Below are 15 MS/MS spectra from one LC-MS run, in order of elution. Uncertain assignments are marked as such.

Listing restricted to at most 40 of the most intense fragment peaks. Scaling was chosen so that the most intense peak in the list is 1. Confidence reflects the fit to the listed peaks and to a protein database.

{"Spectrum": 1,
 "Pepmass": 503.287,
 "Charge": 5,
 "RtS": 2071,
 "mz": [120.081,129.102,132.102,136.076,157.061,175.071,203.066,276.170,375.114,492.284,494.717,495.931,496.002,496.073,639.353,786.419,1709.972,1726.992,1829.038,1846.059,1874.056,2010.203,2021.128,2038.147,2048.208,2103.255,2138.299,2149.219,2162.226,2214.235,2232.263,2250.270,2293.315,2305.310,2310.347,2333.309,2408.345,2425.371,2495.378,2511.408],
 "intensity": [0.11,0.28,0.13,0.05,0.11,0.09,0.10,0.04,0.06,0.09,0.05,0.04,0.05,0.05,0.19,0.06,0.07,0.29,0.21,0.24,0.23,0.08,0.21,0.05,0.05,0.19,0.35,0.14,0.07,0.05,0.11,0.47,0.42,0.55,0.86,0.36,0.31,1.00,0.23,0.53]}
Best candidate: SDGDKKTLKRKKVNQFFKTML
Conf.: high, 99%
Calculated mass: 2511.3995 Da
Bond coverage: 10 of 20
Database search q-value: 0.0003
Observed mass: 2511.399 Da
Fragment assignments:
F immonium: 120.08
y1: 132.10
a2: 175.07
b2: 203.07
internal-FK: 276.17
b4: 375.11
y4: 492.28
y5: 639.35
y6: 786.42
b15-NH3: 1709.97
b15: 1726.99
a16: 1846.06
b16: 1874.06
y16: 2010.20
b17: 2021.13
y17: 2138.30
b18: 2149.22
b19-H2O: 2232.26
b19: 2250.27
y19-NH3: 2293.32
y19: 2310.35
y20-NH3: 2408.35
y20: 2425.37

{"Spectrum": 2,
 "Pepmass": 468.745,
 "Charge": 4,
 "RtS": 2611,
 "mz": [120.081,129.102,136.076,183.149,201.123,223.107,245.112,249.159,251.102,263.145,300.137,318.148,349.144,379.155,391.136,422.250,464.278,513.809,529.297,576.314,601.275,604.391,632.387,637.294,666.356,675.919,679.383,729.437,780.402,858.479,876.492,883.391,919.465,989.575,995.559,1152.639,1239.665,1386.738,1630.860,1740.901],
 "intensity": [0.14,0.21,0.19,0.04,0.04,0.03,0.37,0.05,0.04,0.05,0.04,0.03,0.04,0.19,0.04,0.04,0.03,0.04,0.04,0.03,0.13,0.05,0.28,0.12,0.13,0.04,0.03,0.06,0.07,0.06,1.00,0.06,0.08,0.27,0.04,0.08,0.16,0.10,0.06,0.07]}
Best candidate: NQDKFSYLPIHKGVPE
Conf.: high, 99%
Calculated mass: 1870.9577 Da
Bond coverage: 8 of 15
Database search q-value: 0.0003
Observed mass: 1870.951 Da
Fragment assignments:
F immonium: 120.08
Y immonium: 136.08
internal-SY-CO: 223.11
y2: 245.11
internal-SY: 251.10
internal-HKGV: 422.25
y5: 529.30
internal-PIHKGV: 632.39
y6: 666.36
y8-H2O: 858.48
y8: 876.49
b7: 883.39
y9: 989.58
y10: 1152.64
y11: 1239.67
y12: 1386.74
y15-NH3: 1740.90

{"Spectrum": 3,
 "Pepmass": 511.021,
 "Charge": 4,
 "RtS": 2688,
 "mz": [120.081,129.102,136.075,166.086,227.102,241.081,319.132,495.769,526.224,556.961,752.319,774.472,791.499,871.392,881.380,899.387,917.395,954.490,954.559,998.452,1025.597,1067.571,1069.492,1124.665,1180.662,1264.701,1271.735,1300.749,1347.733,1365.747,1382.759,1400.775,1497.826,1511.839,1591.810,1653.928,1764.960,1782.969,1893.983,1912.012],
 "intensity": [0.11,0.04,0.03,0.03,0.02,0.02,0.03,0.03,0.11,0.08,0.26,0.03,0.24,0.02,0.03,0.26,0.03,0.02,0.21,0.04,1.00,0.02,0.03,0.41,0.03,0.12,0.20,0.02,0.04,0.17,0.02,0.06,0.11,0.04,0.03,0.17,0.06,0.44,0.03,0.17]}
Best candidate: EEERPEFVAYPHLRIR
Conf.: high, 99%
Calculated mass: 2040.0541 Da
Bond coverage: 10 of 15
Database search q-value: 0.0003
Observed mass: 2040.055 Da
Fragment assignments:
F immonium: 120.08
Y immonium: 136.08
internal-PE: 227.10
b2-H2O: 241.08
b4-H2O: 526.22
b6-H2O: 752.32
y6-NH3: 774.47
y6: 791.50
b7-H2O: 899.39
b7: 917.40
y7: 954.56
b8-H2O: 998.45
y8: 1025.60
b9-H2O: 1069.49
y9: 1124.67
y10: 1271.74
y11-H2O: 1382.76
y11: 1400.78
y12: 1497.83
y13: 1653.93
y14-H2O: 1764.96
y14: 1782.97
y15: 1912.01

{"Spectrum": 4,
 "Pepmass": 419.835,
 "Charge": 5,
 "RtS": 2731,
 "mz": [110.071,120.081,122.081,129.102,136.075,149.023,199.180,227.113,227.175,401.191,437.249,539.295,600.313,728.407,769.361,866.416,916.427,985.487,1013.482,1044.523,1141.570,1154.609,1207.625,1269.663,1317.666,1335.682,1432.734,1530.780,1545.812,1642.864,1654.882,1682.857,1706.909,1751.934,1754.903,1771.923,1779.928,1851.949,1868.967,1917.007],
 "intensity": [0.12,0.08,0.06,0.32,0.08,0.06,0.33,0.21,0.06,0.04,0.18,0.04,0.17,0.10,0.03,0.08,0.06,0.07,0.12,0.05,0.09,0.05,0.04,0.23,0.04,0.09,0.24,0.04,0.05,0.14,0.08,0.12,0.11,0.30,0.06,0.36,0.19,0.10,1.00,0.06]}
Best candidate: LLPQSRFSYFKKYPIHA
Conf.: fairly high, 90%
Calculated mass: 2094.1415 Da
Bond coverage: 6 of 16
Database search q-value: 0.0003
Observed mass: 2094.139 Da
Fragment assignments:
H immonium: 110.07
F immonium: 120.08
Y immonium: 136.08
a2: 199.18
y2: 227.11
b2: 227.18
y4: 437.25
y5: 600.31
y6: 728.41
y14-NH3: 1754.90
y14: 1771.92
y15-NH3: 1851.95
y15: 1868.97

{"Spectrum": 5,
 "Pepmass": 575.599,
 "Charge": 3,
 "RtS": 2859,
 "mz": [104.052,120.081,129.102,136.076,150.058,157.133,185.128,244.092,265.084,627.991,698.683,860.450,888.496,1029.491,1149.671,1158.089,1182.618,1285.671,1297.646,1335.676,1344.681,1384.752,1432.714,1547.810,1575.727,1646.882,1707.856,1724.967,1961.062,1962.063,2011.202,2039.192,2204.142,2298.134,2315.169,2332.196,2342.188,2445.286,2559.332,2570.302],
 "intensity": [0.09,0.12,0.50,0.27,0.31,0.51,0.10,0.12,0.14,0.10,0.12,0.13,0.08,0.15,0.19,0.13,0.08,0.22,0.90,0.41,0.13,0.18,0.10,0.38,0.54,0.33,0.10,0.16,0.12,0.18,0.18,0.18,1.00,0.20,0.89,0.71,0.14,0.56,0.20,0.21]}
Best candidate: ATKGKFAFTTEDYDM
Conf.: fairly high, 90%
Calculated mass: 1723.7763 Da
Bond coverage: 4 of 14
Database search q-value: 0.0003
Observed mass: 1723.775 Da
Fragment assignments:
M immonium: 104.05
F immonium: 120.08
Y immonium: 136.08
y1: 150.06
y2: 265.08
b11: 1182.62
b12: 1297.65
b14: 1575.73

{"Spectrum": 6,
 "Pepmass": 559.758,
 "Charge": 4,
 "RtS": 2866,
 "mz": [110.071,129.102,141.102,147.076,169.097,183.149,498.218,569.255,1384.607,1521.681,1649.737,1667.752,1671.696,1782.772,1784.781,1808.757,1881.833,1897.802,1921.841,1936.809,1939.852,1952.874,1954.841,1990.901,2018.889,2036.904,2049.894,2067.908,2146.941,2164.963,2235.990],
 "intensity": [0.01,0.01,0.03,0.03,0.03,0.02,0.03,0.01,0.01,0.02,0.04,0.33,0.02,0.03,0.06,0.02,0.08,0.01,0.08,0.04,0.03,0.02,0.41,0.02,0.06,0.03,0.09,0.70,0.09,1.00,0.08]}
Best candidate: APLGDDFRYTERTEWDHQ
Conf.: fairly high, 90%
Calculated mass: 2234.9981 Da
Bond coverage: 8 of 17
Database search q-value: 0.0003
Observed mass: 2235.003 Da
Fragment assignments:
H immonium: 110.07
a2: 141.10
y1: 147.08
b2: 169.10
internal-PLGDD: 498.22
b6: 569.26
y12-H2O: 1649.74
y12: 1667.75
y13: 1782.77
y14: 1897.80
y15-H2O: 1936.81
b16: 1952.87
y15: 1954.84
y16-H2O: 2049.89
y16: 2067.91
y17-H2O: 2146.94
y17: 2164.96
prec: 2235.99

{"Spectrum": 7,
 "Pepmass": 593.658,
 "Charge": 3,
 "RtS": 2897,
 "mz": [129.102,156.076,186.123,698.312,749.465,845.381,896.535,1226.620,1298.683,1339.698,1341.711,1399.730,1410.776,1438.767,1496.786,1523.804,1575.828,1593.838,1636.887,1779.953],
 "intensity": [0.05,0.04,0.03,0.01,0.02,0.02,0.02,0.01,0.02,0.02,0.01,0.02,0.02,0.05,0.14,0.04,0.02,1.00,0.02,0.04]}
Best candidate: GKPPTWSEFPKGVIVH
Conf.: fairly high, 90%
Calculated mass: 1777.9515 Da
Bond coverage: 7 of 15
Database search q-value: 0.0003
Observed mass: 1777.952 Da
Fragment assignments:
y1: 156.08
b2: 186.12
internal-PPTWSE: 698.31
y7: 749.47
y8: 896.54
y11: 1298.68
y12: 1399.73
y13: 1496.79
y14-H2O: 1575.83
y14: 1593.84

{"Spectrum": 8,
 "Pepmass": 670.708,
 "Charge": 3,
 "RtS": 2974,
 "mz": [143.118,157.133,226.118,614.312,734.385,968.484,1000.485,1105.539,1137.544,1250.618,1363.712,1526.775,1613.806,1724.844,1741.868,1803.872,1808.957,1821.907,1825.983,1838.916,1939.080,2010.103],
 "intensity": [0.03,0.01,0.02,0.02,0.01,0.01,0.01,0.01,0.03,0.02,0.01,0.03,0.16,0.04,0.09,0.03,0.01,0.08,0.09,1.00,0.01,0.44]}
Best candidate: AIGGVLRAEQQIKDNLRE
Conf.: low, 60%
Could also be: other [low, 40%]
Observed mass: 2009.102 Da
Fragment assignments:
a2: 157.13
y16-NH3: 1808.96
y16: 1825.98
y17: 1939.08
prec: 2010.10

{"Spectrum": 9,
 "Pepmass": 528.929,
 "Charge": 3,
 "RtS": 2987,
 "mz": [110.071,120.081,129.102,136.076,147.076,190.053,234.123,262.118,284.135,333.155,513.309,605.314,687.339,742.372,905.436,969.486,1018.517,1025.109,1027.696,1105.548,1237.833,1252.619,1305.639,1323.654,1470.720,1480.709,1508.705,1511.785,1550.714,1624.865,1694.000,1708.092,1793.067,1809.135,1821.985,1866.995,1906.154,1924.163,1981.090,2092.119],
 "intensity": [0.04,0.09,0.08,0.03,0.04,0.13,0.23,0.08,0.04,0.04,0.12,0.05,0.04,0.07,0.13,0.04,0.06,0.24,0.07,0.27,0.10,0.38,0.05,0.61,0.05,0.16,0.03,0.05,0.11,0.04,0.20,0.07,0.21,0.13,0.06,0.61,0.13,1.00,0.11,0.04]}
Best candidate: NFAFSIYHHLAHQ
Conf.: high, 99%
Calculated mass: 1583.7633 Da
Bond coverage: 10 of 12
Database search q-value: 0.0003
Observed mass: 1583.765 Da
Fragment assignments:
H immonium: 110.07
F immonium: 120.08
Y immonium: 136.08
y1: 147.08
a2: 234.12
b2: 262.12
y2: 284.14
b3: 333.16
y5: 605.31
y6: 742.37
y7: 905.44
y8: 1018.52
y9: 1105.55
y10: 1252.62
y11-H2O: 1305.64
y11: 1323.65
y12: 1470.72

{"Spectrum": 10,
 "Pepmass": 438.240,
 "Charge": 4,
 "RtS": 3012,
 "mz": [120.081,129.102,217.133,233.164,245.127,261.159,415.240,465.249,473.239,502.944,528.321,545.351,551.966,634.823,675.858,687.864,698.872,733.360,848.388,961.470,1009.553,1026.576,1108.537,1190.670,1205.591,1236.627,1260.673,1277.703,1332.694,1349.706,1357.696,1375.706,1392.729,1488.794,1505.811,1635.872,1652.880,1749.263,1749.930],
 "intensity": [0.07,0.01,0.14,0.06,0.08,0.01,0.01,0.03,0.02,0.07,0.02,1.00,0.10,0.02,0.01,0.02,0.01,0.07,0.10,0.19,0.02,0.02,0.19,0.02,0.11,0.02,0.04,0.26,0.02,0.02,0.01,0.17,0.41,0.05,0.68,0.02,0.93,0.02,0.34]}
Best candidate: PFIDSFQRVDLRTR
Conf.: fairly high, 90%
Calculated mass: 1748.9322 Da
Bond coverage: 6 of 13
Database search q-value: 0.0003
Observed mass: 1748.931 Da
Fragment assignments:
F immonium: 120.08
a2: 217.13
internal-FI-CO: 233.16
b2: 245.13
internal-FI: 261.16
y3-NH3: 415.24
b4: 473.24
y4-NH3: 528.32
y4: 545.35
y11-H2O++: 687.86
y8-NH3: 1026.58
y9: 1190.67
b10: 1205.59
y10-NH3: 1260.67
y10: 1277.70
y11-NH3: 1375.71
y11: 1392.73
y12-NH3: 1488.79
y12: 1505.81
y13: 1652.88
prec: 1749.93

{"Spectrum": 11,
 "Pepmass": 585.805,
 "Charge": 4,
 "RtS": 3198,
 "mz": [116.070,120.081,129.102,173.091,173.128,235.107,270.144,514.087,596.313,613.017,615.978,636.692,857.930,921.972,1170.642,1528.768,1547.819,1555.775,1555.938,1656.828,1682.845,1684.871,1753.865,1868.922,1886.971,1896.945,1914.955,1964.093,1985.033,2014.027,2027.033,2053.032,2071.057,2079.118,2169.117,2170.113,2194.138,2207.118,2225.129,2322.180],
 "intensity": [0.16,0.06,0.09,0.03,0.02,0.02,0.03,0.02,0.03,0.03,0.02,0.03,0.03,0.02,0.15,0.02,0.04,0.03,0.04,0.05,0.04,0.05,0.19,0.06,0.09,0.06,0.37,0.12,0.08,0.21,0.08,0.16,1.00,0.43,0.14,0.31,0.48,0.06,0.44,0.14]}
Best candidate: LDKWTEYRITAVAHTEVGPGP
Conf.: fairly high, 90%
Calculated mass: 2339.1910 Da
Bond coverage: 7 of 20
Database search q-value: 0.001
Observed mass: 2339.191 Da
Fragment assignments:
y1: 116.07
y2: 173.09
y3: 270.14
b13: 1547.82
b14: 1684.87
a16: 1886.97
b16-H2O: 1896.95
b16: 1914.96
b17: 2014.03
b18-H2O: 2053.03
b18: 2071.06
b20-H2O: 2207.12
b20: 2225.13

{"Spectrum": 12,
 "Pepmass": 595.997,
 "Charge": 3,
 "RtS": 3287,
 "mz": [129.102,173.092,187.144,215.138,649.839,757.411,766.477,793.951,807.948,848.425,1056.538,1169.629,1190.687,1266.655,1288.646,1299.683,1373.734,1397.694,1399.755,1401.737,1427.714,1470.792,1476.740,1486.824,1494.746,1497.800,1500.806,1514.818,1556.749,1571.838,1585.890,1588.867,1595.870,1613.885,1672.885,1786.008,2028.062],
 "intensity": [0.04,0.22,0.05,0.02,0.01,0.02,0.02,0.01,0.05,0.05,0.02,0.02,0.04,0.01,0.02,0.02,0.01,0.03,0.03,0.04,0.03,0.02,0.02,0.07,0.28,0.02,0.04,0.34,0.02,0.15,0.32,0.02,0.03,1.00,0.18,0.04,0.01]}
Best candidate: ITTGRFGDFHRLLVPG
Conf.: high, 99%
Calculated mass: 1784.9686 Da
Bond coverage: 8 of 15
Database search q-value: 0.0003
Observed mass: 1784.969 Da
Fragment assignments:
y2: 173.09
a2: 187.14
b2: 215.14
b8: 848.43
b11: 1288.65
a12: 1373.73
b12: 1401.74
y13: 1470.79
a13: 1486.82
b13-NH3: 1497.80
b13: 1514.82
y14: 1571.84
a14: 1585.89
b14-H2O: 1595.87
b14: 1613.89
y15: 1672.89

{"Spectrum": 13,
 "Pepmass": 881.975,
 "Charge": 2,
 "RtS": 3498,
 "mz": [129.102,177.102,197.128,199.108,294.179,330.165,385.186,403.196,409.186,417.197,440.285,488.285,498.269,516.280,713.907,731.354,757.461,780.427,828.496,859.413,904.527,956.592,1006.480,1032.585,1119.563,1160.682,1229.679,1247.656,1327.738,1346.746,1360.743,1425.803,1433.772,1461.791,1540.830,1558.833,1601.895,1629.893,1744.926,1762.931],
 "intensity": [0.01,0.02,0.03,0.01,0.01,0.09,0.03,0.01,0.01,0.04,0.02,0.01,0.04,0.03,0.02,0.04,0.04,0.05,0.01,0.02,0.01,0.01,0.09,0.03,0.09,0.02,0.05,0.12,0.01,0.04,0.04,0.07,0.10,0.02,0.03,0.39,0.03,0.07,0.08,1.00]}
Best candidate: GFPTIKIFQKGESPVD
Conf.: high, 99%
Calculated mass: 1761.9301 Da
Bond coverage: 12 of 15
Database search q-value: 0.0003
Observed mass: 1761.935 Da
Fragment assignments:
a2: 177.10
internal-PV: 197.13
internal-PT: 199.11
y3: 330.17
b4-H2O: 385.19
b4: 403.20
y4: 417.20
internal-PTIK: 440.29
a5: 488.29
b5-H2O: 498.27
b5: 516.28
y7: 731.35
b7: 757.46
y8: 859.41
b8: 904.53
y9: 1006.48
b9: 1032.59
y10: 1119.56
b10: 1160.68
y11: 1247.66
b12: 1346.75
y12: 1360.74
b13: 1433.77
y13: 1461.79
y14-H2O: 1540.83
y14: 1558.83
a15: 1601.90
b15: 1629.89
prec: 1762.93

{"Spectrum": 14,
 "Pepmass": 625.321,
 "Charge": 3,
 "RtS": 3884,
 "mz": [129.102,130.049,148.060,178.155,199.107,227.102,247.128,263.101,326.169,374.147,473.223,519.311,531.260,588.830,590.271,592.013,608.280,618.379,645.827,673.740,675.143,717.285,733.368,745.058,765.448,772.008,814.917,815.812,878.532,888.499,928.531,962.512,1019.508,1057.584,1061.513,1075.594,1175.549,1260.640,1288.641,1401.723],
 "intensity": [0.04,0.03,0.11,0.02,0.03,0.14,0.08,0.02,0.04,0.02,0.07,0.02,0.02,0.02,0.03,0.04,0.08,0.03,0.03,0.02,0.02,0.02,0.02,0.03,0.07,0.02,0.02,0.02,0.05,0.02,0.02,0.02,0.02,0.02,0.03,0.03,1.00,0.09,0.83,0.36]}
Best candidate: DYHARFATVNILPEVE
Conf.: fairly high, 90%
Calculated mass: 1872.9370 Da
Bond coverage: 6 of 15
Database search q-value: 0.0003
Observed mass: 1872.941 Da
Fragment assignments:
y1-H2O: 130.05
y1: 148.06
internal-PE-CO: 199.11
internal-PE: 227.10
y2: 247.13
internal-PEV: 326.17
y4: 473.22
b9++: 531.26
b9: 1061.51
b10: 1175.55
a11: 1260.64
b11: 1288.64
b12: 1401.72

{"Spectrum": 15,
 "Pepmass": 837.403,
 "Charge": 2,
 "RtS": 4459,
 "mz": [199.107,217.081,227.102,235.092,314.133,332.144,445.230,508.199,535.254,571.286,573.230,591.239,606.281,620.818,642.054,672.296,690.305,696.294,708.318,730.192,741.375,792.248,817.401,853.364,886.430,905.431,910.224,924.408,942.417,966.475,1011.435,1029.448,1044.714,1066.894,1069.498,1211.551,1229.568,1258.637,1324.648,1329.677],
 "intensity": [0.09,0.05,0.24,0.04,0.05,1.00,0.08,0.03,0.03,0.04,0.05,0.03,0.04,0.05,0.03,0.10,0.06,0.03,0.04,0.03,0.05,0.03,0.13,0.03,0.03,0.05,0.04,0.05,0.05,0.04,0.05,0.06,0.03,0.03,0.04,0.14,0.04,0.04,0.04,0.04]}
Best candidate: ESGSFTVYASVTLPES
Conf.: high, 99%
Calculated mass: 1672.7832 Da
Bond coverage: 8 of 15
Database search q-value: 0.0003
Observed mass: 1672.791 Da
Fragment assignments:
internal-PE-CO: 199.11
b2: 217.08
internal-PE: 227.10
y2: 235.09
y3-H2O: 314.13
y3: 332.14
y4: 445.23
b5: 508.20
b6-H2O: 591.24
b7-H2O: 690.31
b7: 708.32
b8-H2O: 853.36
b9-H2O: 924.41
b9: 942.42
y9: 966.48
b10-H2O: 1011.44
b10: 1029.45
b12-H2O: 1211.55
b12: 1229.57
b13-H2O: 1324.65

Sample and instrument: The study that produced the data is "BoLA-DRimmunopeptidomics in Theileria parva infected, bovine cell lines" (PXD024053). Sample from Bos taurus. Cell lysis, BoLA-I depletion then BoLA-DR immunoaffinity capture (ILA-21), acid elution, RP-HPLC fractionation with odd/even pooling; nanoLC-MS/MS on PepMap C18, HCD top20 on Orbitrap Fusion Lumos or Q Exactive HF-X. The peptides were measured without protease digestion.